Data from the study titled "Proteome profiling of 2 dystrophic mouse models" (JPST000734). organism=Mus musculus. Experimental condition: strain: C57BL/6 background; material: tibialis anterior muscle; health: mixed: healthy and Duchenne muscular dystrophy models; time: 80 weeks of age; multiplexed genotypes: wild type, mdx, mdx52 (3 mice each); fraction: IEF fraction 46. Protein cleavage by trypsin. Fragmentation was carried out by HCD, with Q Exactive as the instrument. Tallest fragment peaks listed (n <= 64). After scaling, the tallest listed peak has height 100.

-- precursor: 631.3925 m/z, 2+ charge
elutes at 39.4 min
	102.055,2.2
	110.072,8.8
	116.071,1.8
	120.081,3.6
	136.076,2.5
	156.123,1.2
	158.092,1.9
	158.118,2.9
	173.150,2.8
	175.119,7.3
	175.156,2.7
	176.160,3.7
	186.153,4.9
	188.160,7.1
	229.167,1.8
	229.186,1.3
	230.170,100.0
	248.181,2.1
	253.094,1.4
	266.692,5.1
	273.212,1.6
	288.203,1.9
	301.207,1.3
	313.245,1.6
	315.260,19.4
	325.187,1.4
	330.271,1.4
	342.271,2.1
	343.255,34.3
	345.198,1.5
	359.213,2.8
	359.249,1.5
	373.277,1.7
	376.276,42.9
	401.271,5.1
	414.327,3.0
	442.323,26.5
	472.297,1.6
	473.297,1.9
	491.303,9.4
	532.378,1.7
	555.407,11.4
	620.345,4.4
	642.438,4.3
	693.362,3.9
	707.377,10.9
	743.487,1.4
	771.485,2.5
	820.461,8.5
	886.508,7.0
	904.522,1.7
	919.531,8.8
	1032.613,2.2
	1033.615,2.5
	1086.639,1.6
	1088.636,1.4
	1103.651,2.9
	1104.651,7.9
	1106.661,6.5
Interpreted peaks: {"y1+": 376.276, "y2+": 491.303, "y3+": 620.345, "y4+": 707.377, "y5+": 820.461, "y6+": 919.531, "b1+": 343.255, "b2+": 442.323, "b3+": 555.407, "b4+": 642.438, "b5+": 771.485, "b6+": 886.508, "y1-NH3+": 359.249, "y2-H2O+": 473.297, "a1+": 315.260, "a2+": 414.327, "a5+": 743.487, "imm(E)": 102.055, "intact tag": 230.170}
Proposed peptide: [TMT6plex]-IVLSEDK[TMT6plex], probability 0.99
Mods: a TMT 6/10/11-plex tag on the N-terminus and a TMT 6/10/11-plex tag on K7
Chemical formula: C51[13C]8H102N10[15N]2O17
Precursor error: +0.8 ppm
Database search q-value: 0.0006
Observed mass: 1260.770 Da
Residues whose order the peaks leave open: none